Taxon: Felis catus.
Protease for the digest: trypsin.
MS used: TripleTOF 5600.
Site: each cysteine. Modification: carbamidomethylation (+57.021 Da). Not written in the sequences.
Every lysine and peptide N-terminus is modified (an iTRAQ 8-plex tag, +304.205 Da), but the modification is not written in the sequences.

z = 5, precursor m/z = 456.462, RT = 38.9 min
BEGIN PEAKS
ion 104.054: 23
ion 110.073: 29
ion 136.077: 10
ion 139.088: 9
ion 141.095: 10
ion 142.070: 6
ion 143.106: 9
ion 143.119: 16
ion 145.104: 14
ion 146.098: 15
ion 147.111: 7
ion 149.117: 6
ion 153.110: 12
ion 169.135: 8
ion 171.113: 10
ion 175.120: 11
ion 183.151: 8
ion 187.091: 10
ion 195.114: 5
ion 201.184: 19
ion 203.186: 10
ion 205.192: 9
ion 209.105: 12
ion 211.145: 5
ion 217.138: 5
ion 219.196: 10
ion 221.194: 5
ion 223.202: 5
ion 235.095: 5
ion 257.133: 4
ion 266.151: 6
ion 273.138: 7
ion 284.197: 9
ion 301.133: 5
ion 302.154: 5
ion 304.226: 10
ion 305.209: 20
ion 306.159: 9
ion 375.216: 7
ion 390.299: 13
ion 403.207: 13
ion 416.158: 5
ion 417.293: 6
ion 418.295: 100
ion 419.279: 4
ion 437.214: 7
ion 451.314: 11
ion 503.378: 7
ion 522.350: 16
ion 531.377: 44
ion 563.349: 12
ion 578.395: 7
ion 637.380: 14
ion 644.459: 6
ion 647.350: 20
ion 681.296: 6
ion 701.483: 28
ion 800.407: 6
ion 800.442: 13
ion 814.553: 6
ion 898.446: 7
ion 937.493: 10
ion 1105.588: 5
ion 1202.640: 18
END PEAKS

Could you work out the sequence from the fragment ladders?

Precursor: m/z 456.462; charge: 5+; neutral mass: 2277.274 Da.

From the C-terminus, the y series, with water plus one proton (19.018) as its origin:
y1 451.314: +432.296 = K(+304.21)
y2 522.350: +71.036 = A
y3 637.380: +115.030 = D
y4 800.442: +163.062 = Y
y5 937.493: +137.051 = H
y7 1105.588: +168.095 = possibly A + P
y8 1202.640: +97.052 = P
Step from the final y ion to the whole peptide (MH+): 1075.64 = an unread stretch

Stepping through the b ions from the N-terminus, beginning from a proton (1.007):
b1 418.295: +417.288 = L/I with the terminal +304.21
b2 531.377: +113.082 = L/I
b3 644.459: +113.082 = L/I
b4 701.483: +57.024 = G
b5 814.553: +113.070 = L/I

Given the precursor mass, the b ion at 814.553 and the y ion at 1202.640 break bonds that are 262.10 apart: possibly D + F, or M + M

Together the steps give LLLGL<gap 262.10>P<gap 168.095>HYDAK, with each open stretch written as its mass. Mass does not tell L from I, so L stands for either.

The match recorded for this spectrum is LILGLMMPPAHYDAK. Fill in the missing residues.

262.10 = MM (calculated 262.081)
168.095 = PA (calculated 168.090)
Whole peptide: calculated 2277.284 Da, measured 2277.274.

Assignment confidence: very strong
Fragment ions: 104.054 = imm M, 110.073 = imm H, 136.077 = imm Y, 171.113 = internal-LG, 284.197 = internal-ILG, 302.154 = internal-GLM, 305.209 = cleaved tag, 390.299 = a1, 403.207 = internal-PPAH, 418.295 = b1, 451.314 = y1, 503.378 = a2, 522.350 = y2, 531.377 = b2, 637.380 = y3, 644.459 = b3, 681.296 = internal-PPAHYD, 701.483 = b4, 800.442 = y4, 814.553 = b5, 937.493 = y5, 1105.588 = y7, 1202.640 = y8